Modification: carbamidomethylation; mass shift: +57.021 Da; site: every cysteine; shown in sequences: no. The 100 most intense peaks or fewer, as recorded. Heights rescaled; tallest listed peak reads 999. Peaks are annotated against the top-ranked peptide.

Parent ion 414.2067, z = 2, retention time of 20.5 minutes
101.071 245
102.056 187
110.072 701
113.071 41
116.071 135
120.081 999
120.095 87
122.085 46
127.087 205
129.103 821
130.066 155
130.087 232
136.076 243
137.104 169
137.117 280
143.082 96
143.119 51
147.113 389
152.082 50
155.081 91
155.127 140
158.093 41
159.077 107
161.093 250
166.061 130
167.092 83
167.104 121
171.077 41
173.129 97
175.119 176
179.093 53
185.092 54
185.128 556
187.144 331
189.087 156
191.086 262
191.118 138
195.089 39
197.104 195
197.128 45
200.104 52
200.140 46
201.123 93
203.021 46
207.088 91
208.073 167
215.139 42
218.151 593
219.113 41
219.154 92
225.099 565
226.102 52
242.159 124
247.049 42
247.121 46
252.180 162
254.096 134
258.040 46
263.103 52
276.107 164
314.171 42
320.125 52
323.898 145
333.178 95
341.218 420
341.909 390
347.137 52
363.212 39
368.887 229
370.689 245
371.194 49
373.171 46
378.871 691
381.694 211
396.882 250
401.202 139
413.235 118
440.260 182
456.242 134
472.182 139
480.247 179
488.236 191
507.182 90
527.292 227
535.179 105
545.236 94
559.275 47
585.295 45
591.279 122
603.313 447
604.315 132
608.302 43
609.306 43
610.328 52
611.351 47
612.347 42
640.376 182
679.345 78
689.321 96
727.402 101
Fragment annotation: y1 +R[Label:13C(6)15N(4)] at 185.128 | y3 +GV at 341.218 | y4 +D at 456.242 | y5 +F at 603.313 | y6(2+) +H at 370.689 | b2 +SH at 225.099 | b2-18 at 207.088 | a2 at 197.104 | FDG internal at 320.125 | H immonium at 110.072 | F immonium at 120.081 | b2+i at 226.102 | y6(2+)+i at 371.194 | y5+i at 604.315
Assignment: SHFDGVR[Label:13C(6)15N(4)]
Posterior probability: 99%
Alternative assignments: none in contention
Error: +3.3 ppm
Explained intensity: 27%
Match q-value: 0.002
Source protein: Striatin-3 (STRN3, Q13033)
Position in protein: 478-484
Precursor neutral mass: 826.399 Da
Stretches of unproven order: G5-V6

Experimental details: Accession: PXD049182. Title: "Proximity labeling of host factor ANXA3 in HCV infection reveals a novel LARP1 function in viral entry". Peptides were produced with trypsin as the protease. MS instrument: Q Exactive | fragmentation: HCD.